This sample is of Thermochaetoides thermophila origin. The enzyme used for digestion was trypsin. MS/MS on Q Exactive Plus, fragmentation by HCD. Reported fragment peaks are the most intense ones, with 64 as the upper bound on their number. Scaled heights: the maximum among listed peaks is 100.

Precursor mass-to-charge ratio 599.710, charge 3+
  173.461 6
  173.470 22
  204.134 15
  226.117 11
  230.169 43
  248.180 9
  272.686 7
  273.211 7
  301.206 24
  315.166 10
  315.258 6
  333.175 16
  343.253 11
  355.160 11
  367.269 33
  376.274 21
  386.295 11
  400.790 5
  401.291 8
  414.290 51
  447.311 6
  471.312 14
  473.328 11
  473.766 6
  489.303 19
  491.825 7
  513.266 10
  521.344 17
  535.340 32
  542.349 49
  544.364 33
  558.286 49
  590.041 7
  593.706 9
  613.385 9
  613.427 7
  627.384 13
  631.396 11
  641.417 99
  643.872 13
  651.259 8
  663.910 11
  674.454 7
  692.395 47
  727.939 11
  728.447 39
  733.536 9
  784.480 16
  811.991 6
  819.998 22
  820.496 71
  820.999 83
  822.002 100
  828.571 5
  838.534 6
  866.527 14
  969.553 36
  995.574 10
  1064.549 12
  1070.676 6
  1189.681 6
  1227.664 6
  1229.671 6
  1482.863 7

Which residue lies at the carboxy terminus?
K = lysine.

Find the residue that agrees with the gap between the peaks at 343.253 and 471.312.
Gap of 128.059 observed, consistent with residue mass 128.059 for glutamine (Q).

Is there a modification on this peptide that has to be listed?
Yes, the following: a TMT 6/10/11-plex tag on the N-terminus, a TMT 6/10/11-plex tag on K3 and a TMT 6/10/11-plex tag on K11.

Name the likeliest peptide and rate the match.
(tmt)-LQK(tmt)PGSPSPAK(tmt) - secure, 99%

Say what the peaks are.
376.274	y1
447.311	y2
544.364	y3
272.686	y3++
631.396	y4
728.447	y5
969.553	y8
663.910	y9++
727.939	y10++
343.253	b1
471.312	b2
828.571	b3
491.825	b5++
535.340	b6++
627.384	b8++
613.385	y4-H2O
315.258	a1
593.706	parent-H2O+++
230.169	tag ion